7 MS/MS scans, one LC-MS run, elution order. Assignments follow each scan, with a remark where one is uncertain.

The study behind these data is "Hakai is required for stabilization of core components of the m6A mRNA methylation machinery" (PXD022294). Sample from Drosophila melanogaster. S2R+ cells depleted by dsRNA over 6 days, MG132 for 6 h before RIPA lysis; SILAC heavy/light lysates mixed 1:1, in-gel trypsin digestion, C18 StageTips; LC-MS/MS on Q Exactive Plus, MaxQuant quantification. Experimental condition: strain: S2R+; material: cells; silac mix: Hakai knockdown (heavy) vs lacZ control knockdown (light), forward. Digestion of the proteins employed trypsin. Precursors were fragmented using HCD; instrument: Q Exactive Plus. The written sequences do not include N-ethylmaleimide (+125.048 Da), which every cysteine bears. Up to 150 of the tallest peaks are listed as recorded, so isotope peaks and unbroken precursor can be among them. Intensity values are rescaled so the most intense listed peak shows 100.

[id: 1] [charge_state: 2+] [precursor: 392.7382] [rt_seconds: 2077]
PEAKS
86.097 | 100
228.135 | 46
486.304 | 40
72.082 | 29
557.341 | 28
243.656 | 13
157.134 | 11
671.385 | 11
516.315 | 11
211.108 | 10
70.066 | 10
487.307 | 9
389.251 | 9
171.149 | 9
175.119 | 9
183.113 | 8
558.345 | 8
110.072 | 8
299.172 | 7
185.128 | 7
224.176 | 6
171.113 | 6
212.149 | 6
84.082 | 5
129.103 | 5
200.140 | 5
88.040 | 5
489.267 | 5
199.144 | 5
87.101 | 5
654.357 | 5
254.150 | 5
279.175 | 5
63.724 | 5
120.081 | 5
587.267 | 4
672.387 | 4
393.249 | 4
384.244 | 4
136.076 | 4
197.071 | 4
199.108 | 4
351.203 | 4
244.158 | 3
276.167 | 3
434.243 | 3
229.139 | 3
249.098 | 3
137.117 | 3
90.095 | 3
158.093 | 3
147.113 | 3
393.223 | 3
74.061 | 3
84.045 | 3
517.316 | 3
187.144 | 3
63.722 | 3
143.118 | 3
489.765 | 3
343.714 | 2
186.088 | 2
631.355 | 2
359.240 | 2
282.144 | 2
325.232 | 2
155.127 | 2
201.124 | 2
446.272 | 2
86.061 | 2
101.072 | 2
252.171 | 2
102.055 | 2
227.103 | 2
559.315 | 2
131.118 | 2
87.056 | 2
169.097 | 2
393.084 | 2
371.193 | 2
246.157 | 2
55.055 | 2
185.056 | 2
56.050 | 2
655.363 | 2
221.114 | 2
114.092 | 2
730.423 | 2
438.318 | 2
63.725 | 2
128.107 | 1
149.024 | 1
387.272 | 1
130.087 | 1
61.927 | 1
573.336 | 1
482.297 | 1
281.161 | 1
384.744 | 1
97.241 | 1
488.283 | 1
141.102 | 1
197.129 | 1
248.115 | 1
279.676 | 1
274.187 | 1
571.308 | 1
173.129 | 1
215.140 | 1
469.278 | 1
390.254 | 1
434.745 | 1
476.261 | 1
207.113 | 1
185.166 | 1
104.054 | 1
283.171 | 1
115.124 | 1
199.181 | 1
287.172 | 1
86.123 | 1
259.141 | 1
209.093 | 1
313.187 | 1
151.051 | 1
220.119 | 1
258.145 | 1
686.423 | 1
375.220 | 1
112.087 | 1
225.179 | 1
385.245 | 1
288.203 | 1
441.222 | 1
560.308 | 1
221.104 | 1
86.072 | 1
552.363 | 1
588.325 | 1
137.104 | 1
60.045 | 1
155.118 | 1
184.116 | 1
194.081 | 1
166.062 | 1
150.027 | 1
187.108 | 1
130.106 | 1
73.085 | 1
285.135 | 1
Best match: LNAPITR (95%)
Modified residues: none
Bonds covered: 6 of 6
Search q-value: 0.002
Precursor neutral mass: 783.462 Da
Peak identities: 175.119 y1, 276.167 y2, 389.251 y3, 486.304 y4, 243.656 y4++, 557.341 y5, 279.175 y5++, 671.385 y6, 228.135 b2, 299.172 b3, 158.093 y1-NH3, 259.141 y2-NH3, 469.278 y4-NH3, 654.357 y6-NH3, 211.108 b2-NH3, 281.161 b3-H2O, 282.144 b3-NH3, 200.140 a2, 141.102 internal AP-CO, 169.097 internal AP, 186.088 internal NA, 187.144 internal IT-CO, 197.129 internal IT-H2O, 215.140 internal IT, 70.066 Imm-P, 74.061 Imm-T, 86.097 Imm-L/I, 87.056 Imm-N, 112.087 Imm-R-NH3, 87.101 Imm-L/I M+1, 229.139 b2 M+1, 244.158 y4++ M+1, 279.676 y5++ M+1, 390.254 y3 M+1, 487.307 y4 M+1, 558.345 y5 M+1, 655.363 y6-NH3 M+1, 672.387 y6 M+1

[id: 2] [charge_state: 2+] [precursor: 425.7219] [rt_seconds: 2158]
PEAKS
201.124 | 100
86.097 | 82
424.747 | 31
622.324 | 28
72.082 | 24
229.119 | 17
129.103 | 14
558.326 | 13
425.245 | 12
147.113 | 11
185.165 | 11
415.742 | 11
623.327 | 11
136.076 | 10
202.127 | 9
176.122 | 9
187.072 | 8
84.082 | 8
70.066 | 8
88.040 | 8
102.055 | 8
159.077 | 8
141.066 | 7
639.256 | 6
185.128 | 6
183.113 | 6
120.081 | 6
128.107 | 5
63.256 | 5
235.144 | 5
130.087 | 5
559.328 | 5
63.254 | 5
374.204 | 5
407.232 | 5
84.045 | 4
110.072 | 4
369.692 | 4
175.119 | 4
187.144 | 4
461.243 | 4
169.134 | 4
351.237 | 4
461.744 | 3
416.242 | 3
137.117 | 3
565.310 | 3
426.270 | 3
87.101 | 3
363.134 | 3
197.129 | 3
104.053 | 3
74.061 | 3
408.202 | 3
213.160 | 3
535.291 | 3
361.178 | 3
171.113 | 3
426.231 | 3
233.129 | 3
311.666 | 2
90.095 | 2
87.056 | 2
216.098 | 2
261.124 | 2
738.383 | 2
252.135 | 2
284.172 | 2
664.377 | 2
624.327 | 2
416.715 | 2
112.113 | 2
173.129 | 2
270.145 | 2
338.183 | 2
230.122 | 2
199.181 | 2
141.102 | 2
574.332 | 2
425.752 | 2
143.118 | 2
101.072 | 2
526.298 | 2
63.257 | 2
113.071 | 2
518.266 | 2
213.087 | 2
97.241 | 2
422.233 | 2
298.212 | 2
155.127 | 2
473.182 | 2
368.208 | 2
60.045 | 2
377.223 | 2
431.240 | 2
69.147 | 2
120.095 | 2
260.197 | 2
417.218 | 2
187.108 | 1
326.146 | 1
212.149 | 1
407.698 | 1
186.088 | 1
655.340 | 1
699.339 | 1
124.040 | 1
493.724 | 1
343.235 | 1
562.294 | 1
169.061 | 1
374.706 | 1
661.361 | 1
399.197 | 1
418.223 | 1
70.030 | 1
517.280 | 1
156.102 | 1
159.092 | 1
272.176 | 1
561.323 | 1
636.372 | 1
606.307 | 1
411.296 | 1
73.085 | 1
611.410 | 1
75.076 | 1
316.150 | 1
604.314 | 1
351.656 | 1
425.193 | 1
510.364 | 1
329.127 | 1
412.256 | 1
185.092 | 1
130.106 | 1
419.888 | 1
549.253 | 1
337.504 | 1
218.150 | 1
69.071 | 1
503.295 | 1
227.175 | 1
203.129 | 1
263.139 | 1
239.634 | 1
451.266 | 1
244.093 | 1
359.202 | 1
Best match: DLSQM[Oxidation]IK (90%)
Modified residues: oxidation on M5
Bonds covered: 6 of 6
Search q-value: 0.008
From protein: Protein ROP (Rop, Q07327)
Taxon: Drosophila melanogaster
Precursor neutral mass: 849.429 Da
Peak identities: 147.113 y1, 260.197 y2, 407.232 y3, 535.291 y4, 622.324 y5, 311.666 y5++, 368.208 y6++, 229.119 b2, 316.150 b3, 129.103 y1-H2O, 130.087 y1-NH3, 343.235 y3-CH4SO, 517.280 y4-H2O, 518.266 y4-NH3, 558.326 y5-CH4SO, 604.314 y5-H2O, 359.202 y6-H2O++, 88.040 a1, 201.124 a2, 416.715 parent-H2O++, 216.098 internal SQ, 363.134 internal SQM[Oxidation], 60.045 Imm-S, 84.045 Imm-Q-NH3, 84.082 Imm-K-NH3, 86.097 Imm-L/I, 101.072 Imm-Q, 104.053 Imm-M, 87.101 Imm-L/I M+1, 130.106 y1-H2O M+1, 202.127 a2 M+1, 203.129 a2 M+2, 230.122 b2 M+1, 417.218 parent-H2O++ M+1, 559.328 y5-CH4SO M+1, 623.327 y5 M+1, 624.327 y5 M+2

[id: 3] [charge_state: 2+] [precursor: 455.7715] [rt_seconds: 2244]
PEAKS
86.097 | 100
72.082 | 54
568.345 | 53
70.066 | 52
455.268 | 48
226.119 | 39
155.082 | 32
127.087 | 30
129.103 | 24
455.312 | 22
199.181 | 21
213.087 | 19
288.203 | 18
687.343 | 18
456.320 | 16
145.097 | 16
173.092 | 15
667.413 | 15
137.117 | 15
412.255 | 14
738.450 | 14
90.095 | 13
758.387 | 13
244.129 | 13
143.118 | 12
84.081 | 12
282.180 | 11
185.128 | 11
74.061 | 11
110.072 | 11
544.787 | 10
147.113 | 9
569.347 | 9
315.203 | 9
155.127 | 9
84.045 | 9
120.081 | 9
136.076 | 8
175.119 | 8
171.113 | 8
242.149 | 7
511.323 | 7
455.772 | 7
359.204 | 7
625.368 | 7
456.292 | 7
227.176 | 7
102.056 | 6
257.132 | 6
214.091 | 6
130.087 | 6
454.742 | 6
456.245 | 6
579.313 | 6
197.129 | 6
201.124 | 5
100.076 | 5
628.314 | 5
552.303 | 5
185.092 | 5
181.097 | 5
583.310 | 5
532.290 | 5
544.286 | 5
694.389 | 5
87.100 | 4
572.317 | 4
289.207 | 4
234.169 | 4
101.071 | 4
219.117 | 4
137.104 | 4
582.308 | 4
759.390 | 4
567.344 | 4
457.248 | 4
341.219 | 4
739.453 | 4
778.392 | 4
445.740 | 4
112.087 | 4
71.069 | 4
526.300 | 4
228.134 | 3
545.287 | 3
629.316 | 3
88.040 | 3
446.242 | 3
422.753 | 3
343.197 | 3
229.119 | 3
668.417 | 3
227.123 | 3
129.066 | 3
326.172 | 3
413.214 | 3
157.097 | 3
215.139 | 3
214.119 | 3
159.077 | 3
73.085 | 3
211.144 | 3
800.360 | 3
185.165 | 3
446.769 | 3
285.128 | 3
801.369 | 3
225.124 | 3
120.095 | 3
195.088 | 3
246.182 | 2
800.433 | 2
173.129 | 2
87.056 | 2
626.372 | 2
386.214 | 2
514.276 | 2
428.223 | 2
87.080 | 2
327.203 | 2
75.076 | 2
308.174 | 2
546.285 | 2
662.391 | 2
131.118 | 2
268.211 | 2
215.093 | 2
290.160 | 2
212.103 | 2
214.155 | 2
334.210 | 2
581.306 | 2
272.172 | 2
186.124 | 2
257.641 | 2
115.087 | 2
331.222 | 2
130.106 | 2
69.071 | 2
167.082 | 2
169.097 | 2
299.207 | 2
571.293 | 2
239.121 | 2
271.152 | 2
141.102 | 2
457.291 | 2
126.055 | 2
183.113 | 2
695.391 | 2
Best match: unassigned
Precursor neutral mass: 909.528 Da
Seems to contain ions of: RATGAGGGVGGRPGPYDIR (4+), giving 175.119 y1, 288.203 y2, 386.214 b4, 457.248 b5, 514.276 b6, 571.293 b7, 628.314 b8

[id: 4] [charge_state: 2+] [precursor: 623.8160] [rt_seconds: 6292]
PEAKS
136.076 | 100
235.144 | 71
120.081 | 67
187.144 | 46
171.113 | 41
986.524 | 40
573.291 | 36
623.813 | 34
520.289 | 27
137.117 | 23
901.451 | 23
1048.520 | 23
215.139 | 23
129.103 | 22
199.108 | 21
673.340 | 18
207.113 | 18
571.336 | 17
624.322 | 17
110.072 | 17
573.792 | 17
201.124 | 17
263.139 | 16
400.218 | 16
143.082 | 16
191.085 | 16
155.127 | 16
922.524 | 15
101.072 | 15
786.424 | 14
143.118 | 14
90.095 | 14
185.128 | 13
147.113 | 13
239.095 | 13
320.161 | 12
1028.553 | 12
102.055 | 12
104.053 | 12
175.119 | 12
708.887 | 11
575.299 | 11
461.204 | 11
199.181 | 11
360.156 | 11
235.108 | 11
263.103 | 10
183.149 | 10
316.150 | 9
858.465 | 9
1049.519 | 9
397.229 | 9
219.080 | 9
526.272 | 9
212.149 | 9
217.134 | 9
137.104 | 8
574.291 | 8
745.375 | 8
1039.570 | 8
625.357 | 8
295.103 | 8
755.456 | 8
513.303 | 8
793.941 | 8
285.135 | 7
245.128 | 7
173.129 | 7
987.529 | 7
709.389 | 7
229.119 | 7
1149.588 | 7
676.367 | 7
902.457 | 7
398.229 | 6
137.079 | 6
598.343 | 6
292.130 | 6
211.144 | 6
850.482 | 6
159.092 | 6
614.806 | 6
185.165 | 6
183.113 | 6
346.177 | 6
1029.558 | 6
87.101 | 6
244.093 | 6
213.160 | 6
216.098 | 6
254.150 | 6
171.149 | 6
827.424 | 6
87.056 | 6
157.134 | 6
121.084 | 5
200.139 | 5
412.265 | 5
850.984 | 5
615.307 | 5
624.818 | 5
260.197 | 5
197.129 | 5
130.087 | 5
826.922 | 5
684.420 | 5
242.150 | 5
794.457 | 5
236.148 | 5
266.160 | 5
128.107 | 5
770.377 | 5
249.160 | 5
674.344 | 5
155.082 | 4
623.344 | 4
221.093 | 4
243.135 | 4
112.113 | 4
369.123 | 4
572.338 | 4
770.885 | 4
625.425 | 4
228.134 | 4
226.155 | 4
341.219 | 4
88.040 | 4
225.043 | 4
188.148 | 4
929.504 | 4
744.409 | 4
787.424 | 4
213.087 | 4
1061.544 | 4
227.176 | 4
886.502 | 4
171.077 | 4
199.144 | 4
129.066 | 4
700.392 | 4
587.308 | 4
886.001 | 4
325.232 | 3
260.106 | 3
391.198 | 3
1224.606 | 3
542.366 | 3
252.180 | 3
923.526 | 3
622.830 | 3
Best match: SMGSEALPLWR (65%); something unlisted (35%)
Precursor neutral mass: 1245.617 Da
Peak identities: 175.119 y1, 571.336 y4, 684.420 y5, 755.456 y6, 1028.553 y9, 219.080 b2, 191.085 a2, 614.806 parent-H2O++, 623.813 parent++, 102.055 Imm-E, 104.053 Imm-M, 159.092 Imm-W, 572.338 y4 M+1, 615.307 parent-H2O++ M+1, 1029.558 y9 M+1

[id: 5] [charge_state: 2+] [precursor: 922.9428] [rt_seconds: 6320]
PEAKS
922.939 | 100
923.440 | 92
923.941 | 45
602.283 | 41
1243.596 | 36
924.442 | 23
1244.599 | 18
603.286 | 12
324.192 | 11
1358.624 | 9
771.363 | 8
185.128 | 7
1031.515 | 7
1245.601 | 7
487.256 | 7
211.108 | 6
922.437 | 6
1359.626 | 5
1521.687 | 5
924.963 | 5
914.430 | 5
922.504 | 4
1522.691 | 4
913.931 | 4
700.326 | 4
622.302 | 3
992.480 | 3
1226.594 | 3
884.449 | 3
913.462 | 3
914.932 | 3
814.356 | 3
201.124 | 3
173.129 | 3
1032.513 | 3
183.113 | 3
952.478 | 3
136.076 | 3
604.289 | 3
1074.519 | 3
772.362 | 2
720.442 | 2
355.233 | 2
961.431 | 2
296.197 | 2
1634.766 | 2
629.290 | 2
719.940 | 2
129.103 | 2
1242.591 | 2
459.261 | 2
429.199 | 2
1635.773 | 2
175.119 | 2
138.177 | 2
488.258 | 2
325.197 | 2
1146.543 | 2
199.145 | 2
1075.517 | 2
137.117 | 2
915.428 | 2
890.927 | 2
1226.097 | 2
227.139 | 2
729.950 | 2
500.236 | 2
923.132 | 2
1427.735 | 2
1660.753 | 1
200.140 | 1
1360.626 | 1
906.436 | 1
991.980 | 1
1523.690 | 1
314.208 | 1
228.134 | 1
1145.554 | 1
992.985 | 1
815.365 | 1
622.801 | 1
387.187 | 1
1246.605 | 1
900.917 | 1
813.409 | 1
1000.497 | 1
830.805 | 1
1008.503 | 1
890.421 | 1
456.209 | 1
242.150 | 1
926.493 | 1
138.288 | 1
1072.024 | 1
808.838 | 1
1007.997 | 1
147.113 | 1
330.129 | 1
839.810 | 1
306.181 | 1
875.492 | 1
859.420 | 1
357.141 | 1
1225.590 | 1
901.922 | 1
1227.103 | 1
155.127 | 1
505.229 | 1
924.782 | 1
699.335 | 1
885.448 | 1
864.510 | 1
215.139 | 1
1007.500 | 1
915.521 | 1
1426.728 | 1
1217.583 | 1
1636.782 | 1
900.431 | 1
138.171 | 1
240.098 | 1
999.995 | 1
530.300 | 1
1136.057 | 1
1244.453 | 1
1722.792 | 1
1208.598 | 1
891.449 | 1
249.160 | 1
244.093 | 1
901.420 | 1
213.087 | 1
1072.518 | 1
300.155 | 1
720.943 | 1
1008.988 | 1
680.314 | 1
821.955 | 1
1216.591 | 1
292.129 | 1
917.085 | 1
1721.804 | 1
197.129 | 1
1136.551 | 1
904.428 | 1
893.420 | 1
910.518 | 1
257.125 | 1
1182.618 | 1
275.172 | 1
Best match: unknown
Precursor neutral mass: 1843.871 Da

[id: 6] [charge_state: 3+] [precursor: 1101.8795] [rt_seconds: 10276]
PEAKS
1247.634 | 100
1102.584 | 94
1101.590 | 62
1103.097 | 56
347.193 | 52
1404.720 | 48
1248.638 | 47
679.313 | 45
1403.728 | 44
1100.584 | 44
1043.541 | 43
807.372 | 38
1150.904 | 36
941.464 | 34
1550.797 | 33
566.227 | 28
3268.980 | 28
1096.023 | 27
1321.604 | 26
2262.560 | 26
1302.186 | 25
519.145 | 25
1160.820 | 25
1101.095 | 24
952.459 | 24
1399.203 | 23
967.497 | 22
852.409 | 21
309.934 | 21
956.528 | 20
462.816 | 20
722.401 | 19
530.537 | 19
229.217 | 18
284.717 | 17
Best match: unidentified
Precursor neutral mass: 3302.617 Da

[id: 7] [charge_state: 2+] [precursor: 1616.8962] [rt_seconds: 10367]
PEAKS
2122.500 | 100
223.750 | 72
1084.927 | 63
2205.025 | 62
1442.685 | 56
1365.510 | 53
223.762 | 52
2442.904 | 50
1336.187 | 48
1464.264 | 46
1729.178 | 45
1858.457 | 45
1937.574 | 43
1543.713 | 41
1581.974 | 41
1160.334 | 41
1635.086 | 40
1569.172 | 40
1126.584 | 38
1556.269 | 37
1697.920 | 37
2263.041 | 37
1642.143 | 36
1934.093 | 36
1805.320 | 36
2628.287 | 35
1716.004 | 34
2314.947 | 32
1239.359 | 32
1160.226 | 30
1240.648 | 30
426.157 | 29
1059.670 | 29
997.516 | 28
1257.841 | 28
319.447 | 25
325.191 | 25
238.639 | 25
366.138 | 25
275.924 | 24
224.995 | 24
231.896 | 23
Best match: unknown
Precursor neutral mass: 3231.778 Da